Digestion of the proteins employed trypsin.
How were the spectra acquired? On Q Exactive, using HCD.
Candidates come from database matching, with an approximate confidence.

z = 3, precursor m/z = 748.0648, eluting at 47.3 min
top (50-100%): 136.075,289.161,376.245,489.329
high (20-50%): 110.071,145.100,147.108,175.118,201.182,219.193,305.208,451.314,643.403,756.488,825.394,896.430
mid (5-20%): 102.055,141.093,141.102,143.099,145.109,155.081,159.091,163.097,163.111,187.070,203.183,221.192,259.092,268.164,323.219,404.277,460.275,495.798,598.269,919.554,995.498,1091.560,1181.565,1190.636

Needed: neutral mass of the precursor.
That works out to 2241.173 Da: (m/z − 1.00728) × 3.

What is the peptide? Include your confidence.
  (itraq8)-AIPGLYAAGEVAGGIHGN(deam)NR (fairly confident)

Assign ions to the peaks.
102.055 -> immonium E; 110.071 -> immonium H; 136.075 -> immonium Y; 155.081 -> PG internal; 175.118 -> y(1); 187.070 -> GE internal; 268.164 -> IPG internal; 289.161 -> y(2); 376.245 -> b(1); 489.329 -> b(2); 598.269 -> y(5); 643.403 -> b(4); 756.488 -> b(5); 825.394 -> y(8); 896.430 -> y(9); 919.554 -> b(6); 995.498 -> y(10); 1181.565 -> y(12)

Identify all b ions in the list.
b1, b2, b4, b5 and b6.

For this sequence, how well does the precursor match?
Referenced to the computed m/z of 748.0676, the error is -3.7 ppm.

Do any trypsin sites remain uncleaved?
Count: 0.

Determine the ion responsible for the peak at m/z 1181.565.
The ion y(12) accounts for m/z 1181.565: the last 12 residues (GEVAGGIHGNNR), charge 1+.